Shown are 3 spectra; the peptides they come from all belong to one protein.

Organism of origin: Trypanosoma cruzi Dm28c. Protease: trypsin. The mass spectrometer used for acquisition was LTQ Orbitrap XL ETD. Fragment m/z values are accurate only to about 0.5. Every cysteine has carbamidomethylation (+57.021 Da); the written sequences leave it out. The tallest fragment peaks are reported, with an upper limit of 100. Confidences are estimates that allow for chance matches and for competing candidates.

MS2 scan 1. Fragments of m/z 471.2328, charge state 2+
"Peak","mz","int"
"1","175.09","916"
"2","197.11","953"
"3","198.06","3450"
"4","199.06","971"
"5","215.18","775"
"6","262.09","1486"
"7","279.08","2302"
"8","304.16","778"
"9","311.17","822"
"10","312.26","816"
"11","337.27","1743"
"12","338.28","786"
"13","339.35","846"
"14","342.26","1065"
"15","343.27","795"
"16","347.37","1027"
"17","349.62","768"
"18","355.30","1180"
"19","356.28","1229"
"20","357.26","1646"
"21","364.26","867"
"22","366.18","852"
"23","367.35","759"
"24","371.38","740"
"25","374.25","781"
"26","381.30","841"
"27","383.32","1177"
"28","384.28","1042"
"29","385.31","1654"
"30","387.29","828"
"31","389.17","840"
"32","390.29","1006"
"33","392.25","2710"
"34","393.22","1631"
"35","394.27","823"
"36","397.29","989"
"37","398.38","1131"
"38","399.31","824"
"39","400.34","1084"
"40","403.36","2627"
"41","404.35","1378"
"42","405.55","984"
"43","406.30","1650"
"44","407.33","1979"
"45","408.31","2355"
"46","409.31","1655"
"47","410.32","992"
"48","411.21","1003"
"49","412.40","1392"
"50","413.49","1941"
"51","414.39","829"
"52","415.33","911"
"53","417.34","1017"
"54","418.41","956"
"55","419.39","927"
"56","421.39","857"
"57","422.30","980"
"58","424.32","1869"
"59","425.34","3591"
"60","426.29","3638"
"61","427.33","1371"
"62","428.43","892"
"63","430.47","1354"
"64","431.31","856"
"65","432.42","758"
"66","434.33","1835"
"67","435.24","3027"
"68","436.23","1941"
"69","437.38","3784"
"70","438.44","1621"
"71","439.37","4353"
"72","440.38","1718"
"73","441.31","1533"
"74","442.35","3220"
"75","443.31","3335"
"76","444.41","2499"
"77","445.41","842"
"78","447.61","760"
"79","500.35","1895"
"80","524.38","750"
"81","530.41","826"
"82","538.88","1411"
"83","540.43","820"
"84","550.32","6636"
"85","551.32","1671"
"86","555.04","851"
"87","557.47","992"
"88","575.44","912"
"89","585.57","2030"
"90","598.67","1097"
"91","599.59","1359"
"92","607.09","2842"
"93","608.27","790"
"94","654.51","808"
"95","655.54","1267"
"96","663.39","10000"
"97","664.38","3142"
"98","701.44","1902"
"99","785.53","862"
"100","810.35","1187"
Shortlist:
1. MM(+15.99)IFVER - strong, 90%
2. M(+15.99)MIFVER - very weak, 5%
These differ only in where the modification sits.
Ion assignments for the first candidate: 175.09 y1; 279.08 b2; 304.16 y2; 364.26 a3; 374.25 b3-H2O; 392.25 b3; 550.32 y4; 551.32 y4+i; 663.39 y5; 664.38 y5+i; 810.35 y6

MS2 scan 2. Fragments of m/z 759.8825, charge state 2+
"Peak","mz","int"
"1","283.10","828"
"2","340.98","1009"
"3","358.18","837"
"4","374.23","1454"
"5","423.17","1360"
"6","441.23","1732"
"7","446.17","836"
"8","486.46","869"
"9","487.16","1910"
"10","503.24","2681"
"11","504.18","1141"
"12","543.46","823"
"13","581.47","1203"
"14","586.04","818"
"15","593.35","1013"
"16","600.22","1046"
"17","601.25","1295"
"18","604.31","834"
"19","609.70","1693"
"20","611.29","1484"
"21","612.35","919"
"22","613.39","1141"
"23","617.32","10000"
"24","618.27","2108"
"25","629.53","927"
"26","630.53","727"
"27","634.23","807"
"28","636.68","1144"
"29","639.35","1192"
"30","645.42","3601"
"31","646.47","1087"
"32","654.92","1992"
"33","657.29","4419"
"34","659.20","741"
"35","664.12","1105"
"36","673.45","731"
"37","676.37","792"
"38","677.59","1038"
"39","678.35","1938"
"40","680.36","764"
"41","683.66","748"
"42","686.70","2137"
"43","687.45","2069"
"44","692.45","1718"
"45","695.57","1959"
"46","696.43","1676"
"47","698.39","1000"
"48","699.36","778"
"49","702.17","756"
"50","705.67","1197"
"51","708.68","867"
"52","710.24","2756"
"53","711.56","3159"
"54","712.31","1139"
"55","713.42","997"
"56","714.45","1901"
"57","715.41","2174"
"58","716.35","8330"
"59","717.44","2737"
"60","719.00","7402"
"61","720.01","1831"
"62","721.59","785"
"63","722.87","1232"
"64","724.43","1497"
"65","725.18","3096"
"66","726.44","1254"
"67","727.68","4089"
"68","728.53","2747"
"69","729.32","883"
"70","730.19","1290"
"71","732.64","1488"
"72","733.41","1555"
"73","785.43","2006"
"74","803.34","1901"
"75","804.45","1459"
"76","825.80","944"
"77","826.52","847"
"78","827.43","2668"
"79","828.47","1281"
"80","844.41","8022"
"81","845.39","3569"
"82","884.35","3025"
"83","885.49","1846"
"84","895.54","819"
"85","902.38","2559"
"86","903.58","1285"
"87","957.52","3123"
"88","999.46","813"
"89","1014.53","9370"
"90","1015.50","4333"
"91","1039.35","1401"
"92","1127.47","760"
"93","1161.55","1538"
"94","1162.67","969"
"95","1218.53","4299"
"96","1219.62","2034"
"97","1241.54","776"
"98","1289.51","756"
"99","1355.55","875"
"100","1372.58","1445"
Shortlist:
1. AGTAGM(+15.99)GLQVNENIK - very strong, 99%
Ion assignments: 283.10 b4-H2O; 358.18 b5; 374.23 y3; 487.16 b6-H2O; 503.24 y4; 504.18 y4+i; 581.47 y10(2+); 600.22 y5-NH3; 617.32 y5; 618.27 y5+i; 645.42 y12(2+); 657.29 b8-H2O; 698.39 y6-H2O; 716.35 y6; 717.44 y6+i; 724.43 y14(2+); 803.34 b9; 827.43 y7-NH3; 828.47 y7-NH3+i; 844.41 y7; 845.39 y7+i; 884.35 b10-H2O; 885.49 b10-H2O+i; 902.38 b10; 903.58 b10+i; 957.52 y8; 999.46 b11-NH3; 1014.53 y9; 1015.50 y9+i; 1127.47 b12-H2O; 1161.55 y10; 1162.67 y10+i; 1218.53 y11; 1219.62 y11+i; 1241.54 b13-H2O; 1289.51 y12; 1355.55 b14-NH3; 1372.58 b14

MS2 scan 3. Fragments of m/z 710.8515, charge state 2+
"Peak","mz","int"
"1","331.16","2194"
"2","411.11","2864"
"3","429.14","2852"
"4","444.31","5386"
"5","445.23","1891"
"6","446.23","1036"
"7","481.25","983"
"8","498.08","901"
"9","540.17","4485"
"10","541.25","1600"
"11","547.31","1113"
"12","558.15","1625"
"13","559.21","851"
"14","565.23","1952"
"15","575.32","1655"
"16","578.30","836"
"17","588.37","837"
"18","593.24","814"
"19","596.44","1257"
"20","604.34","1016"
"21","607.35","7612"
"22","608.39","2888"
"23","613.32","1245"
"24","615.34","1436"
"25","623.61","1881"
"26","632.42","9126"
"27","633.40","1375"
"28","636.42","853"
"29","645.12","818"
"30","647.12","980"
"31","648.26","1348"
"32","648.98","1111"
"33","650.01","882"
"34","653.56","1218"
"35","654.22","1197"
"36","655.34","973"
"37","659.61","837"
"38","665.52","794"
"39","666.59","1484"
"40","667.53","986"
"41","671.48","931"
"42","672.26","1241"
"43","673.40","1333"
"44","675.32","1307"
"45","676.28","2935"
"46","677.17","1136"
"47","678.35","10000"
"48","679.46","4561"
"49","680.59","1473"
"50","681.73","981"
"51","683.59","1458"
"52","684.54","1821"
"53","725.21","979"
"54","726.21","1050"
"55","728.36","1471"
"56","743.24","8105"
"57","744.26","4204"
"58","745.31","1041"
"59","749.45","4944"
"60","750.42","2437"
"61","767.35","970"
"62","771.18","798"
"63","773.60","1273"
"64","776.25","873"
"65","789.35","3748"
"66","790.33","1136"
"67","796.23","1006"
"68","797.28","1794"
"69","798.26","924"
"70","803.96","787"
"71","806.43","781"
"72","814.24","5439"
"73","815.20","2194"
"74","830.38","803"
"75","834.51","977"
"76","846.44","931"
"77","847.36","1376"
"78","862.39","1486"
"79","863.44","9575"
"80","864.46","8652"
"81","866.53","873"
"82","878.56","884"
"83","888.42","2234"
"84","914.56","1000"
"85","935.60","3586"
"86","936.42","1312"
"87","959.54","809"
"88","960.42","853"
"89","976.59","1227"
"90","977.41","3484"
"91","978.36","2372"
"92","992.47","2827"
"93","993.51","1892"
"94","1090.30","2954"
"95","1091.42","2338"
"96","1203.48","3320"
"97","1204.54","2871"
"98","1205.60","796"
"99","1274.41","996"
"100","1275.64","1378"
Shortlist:
1. (-17.03)-QTDTENAAYLLAK - very strong, 99%
Ion assignments: 331.16 y3; 411.11 b4-H2O; 429.14 b4; 444.31 y4; 445.23 y4+i; 540.17 b5-H2O; 541.25 b5-H2O+i; 547.31 y10(2+); 558.15 b5; 607.35 y5; 608.39 y5+i; 654.22 b6-H2O; 672.26 b6; 678.35 y6; 679.46 y6+i; 725.21 b7-H2O; 726.21 b7-NH3; 743.24 b7; 744.26 b7+i; 749.45 y7; 750.42 y7+i; 796.23 b8-H2O; 797.28 b8-NH3; 798.26 b8-NH3+i; 814.24 b8; 815.20 b8+i; 846.44 y8-NH3; 863.44 y8; 977.41 b9; 978.36 b9+i; 992.47 y9; 993.51 y9+i; 1203.48 b11; 1204.54 b11+i

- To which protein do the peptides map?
  RNA helicase (TCDM_06371, V5BL56).

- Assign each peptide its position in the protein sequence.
  AGTAGMGLQVNENIK (322-336), MMIFVER (368-374), QTDTENAAYLLAK (375-387).

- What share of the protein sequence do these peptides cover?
  The coverage comes to 35 of 543 residues, or 6%.